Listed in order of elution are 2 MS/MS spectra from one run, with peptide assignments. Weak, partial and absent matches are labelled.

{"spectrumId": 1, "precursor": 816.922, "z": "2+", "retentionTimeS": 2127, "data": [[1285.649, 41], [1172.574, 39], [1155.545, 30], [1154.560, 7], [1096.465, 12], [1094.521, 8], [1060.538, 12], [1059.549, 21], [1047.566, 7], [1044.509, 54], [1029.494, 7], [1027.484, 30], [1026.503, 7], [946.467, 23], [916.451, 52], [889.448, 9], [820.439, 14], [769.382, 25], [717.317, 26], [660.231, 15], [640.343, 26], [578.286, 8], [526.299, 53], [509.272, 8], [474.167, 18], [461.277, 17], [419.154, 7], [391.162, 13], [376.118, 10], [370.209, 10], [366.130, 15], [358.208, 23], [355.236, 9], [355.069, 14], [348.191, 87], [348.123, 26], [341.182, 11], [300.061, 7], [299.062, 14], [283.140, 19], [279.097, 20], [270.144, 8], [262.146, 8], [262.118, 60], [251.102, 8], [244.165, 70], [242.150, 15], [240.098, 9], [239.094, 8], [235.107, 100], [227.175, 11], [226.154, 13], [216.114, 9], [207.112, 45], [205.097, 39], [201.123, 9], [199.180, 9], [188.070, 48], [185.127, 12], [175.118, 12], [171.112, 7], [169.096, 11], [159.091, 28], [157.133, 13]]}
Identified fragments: [(244.165, "y2"), (358.208, "y3"), (526.299, "y5"), (640.343, "y6"), (769.382, "y7"), (916.451, "y8"), (1044.509, "y9"), (1172.574, "y10"), (1285.649, "y11"), (235.107, "b2"), (348.191, "b3"), (461.277, "b4"), (226.154, "y2-18"), (341.182, "y3-17"), (509.272, "y5-17"), (1026.503, "y9-18"), (1027.484, "y9-17"), (1154.560, "y10-18"), (1155.545, "y10-17"), (207.112, "a2"), (169.096, "internal PA"), (199.180, "internal IL-28"), (227.175, "internal IL"), (242.150, "internal LQ"), (283.140, "internal NPA"), (355.236, "internal ILQ"), (370.209, "internal LQQ"), (391.162, "internal FEN")]
Possible identities: {"SFILQQFENPANPK": "high"}

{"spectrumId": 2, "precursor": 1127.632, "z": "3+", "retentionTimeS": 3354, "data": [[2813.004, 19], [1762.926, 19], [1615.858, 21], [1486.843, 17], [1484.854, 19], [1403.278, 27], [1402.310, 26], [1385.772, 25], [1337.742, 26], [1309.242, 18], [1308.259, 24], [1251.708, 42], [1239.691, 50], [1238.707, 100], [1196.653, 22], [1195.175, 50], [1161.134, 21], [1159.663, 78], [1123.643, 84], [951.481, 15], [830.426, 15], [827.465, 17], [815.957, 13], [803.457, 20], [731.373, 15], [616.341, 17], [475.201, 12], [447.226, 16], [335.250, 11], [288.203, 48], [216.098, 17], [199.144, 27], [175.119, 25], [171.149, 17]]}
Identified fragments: [(175.119, "y1"), (288.203, "y2"), (827.465, "y7"), (1123.643, "y10"), (1337.742, "y12"), (1159.663, "y22^2"), (1195.175, "y23^2"), (1251.708, "y24^2"), (1308.259, "y25^2"), (1402.310, "y27^2"), (199.144, "b2"), (171.149, "a2"), (216.098, "internal SQ")]
Possible identities: {"VVSQYSTLLAPLAVDSVLSVVDPAKPEVVDLR picked at isotope +1": "low", "VVSQYSTLLAPLAVDSVLSVVDPAKPDIVDLR picked at isotope +1": "low"}
More than one peptide fits the precursor and some of the fragments.

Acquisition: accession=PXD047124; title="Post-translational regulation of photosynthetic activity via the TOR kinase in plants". Species: Nicotiana benthamiana. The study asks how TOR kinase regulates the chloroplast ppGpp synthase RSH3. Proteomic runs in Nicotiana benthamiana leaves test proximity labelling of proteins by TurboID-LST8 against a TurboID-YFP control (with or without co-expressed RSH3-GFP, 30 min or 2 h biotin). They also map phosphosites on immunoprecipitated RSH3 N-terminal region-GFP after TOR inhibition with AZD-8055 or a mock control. Agroinfiltrated leaves; biotin-labelled proteins enriched on streptavidin beads, or GFP-fusions immunoprecipitated with anti-GFP nanobody beads; on-bead or S-trap trypsin digestion; C18 nanoLC, Q Exactive Plus positive mode, top-10 DDA. Recorded for this sample: material: leaf; treatment: biotin labelling; time: 30 min; extract: streptavidin enrichment of biotinylated proteins. The peptides result from digestion with trypsin. The experiment used HCD for fragmentation.